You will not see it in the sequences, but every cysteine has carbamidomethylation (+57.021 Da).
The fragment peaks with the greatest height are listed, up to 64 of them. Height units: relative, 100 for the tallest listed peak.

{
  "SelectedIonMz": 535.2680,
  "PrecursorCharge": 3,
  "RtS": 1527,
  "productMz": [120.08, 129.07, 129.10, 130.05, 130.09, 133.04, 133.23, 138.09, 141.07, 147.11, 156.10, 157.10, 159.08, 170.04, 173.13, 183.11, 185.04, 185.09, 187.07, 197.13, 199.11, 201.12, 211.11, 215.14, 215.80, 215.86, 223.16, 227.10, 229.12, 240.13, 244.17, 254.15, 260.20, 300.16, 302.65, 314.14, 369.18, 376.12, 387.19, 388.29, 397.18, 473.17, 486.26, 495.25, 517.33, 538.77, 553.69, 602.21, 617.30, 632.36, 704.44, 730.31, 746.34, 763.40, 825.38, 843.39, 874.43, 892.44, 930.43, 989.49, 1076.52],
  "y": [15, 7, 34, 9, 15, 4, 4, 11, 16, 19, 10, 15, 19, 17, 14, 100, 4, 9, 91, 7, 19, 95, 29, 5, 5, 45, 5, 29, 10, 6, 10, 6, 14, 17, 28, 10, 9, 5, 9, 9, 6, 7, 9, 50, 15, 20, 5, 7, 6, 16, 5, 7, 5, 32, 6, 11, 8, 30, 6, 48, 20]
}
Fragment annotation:
  201.12 a2
  187.07 int. GE
  495.25 y8++
  989.49 y8
  129.10 y1-H2O
  763.40 y6
  892.44 y7
  211.11 b2-H2O
  227.10 int. PE
  538.77 y9++
  1076.52 y9
  159.08 int. GE-CO
  147.11 y1
  199.11 int. PE-CO
  300.16 int. GEI
  632.36 y5
  517.33 y4
  130.09 y1-NH3
  157.10 int. VG
  260.20 y2
  229.12 b2
  314.14 int. SPE
  387.19 int. GEIS
  185.09 int. SP
  388.29 y3
  486.26 int. DEKL
  874.43 y7-H2O
  730.31 int. PEMDEK
  602.21 int. PEMDE
  473.17 int. PEMD
Putative peptide: EVGEISPEMDEKLK
ID confidence: high, 99%
Mods: none; Molecular formula: C68H114N16O26S; Calculated monoisotopic mass: 1602.7811 Da; Error: +0.7 ppm; Share of listed intensity explained: 64%; Bonds covered: 10 of 13; Source protein: ATP synthase subunit alpha (EmuJ_000720500, A0A068Y4E4); Location: 521-534; Protein's organism: Echinococcus multilocularis; Precursor neutral mass: 1602.782 Da; Order not shown by the fragments: E1-V2, G3-I5

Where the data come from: The biological material was derived from Echinococcus multilocularis. Sample conditions: material: metacestode vesicle tissue; method: nanoLC C18, Q Exactive, data-dependent label-free. Proteolytic enzyme: trypsin. Fragmentation mode: HCD.